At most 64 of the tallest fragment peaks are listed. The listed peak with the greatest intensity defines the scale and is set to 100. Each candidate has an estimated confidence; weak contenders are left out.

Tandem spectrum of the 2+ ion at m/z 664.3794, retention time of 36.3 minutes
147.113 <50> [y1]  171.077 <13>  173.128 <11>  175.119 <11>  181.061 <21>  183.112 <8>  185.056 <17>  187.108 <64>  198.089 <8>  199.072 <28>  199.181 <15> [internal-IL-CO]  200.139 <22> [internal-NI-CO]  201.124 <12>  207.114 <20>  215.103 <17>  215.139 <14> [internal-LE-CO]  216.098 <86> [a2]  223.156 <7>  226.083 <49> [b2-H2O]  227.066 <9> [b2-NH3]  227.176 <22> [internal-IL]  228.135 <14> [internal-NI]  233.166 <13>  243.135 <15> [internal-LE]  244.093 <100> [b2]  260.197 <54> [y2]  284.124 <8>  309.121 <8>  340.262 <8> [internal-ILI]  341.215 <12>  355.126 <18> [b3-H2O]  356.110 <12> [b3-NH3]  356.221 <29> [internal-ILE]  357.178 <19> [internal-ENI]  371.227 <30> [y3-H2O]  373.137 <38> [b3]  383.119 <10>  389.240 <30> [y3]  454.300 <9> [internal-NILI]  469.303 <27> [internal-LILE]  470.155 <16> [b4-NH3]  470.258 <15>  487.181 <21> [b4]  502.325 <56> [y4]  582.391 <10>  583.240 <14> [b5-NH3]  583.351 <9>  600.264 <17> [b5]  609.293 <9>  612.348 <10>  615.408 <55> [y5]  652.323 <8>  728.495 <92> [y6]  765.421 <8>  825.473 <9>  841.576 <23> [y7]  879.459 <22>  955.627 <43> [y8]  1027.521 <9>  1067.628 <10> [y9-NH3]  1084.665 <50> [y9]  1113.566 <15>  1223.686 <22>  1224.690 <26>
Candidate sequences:
1) NEENILILEIK	very high
Mods: none | Error: +3.6 ppm | Explained intensity: 70% | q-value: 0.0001

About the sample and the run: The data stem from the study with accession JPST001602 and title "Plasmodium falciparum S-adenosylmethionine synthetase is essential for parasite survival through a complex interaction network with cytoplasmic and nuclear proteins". Sample details: organism: Plasmodium falciparum; strain: NF54; extract: streptavidin pull-down of biotinylated proteins; method: nanoLC-MS/MS Orbitrap Exploris 480 DDA positive mode. The proteins had been digested by trypsin. Fragmentation mode: HCD.